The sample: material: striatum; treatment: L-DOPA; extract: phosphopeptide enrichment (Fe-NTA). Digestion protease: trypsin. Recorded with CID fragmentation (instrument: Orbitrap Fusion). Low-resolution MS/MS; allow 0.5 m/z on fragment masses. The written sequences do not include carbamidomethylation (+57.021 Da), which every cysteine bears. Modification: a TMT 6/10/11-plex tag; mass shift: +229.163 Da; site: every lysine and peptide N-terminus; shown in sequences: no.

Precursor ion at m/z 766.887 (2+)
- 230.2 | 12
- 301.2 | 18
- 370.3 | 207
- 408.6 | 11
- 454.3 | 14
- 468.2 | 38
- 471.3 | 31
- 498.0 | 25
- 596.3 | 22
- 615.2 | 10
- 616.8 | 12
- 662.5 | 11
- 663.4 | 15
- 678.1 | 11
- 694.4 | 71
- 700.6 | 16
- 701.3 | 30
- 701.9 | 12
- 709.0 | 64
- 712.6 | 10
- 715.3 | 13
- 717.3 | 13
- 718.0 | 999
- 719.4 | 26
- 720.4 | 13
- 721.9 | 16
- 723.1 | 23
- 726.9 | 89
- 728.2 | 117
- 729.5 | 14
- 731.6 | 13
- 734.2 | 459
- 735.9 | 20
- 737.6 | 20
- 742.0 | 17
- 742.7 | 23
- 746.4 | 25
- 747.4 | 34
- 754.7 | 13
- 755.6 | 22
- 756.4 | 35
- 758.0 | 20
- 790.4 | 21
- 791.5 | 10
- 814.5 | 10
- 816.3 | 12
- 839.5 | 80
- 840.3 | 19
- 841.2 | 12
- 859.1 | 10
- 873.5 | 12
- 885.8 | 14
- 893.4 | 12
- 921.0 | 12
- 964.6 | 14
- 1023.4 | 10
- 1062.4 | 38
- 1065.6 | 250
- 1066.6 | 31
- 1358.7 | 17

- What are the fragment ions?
  471.3,y4+
839.5,y8+
1065.6,y10+ +PE
468.2,b2+ +AS(ph)
694.4,b4+ +PE
1062.4,b8+
370.3,b2-H3PO4+
596.3,b4-H3PO4+
718.0,precursor-H3PO4++
1066.6,y10+ M+1

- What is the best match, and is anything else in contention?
  AS(ph)PEPSALPAQR
Reliability: 0.99
Other candidates: none in contention

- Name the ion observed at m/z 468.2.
  The peak at m/z 468.2 is assigned to b2+, which represents the first 2 residues (AS), charge 1+.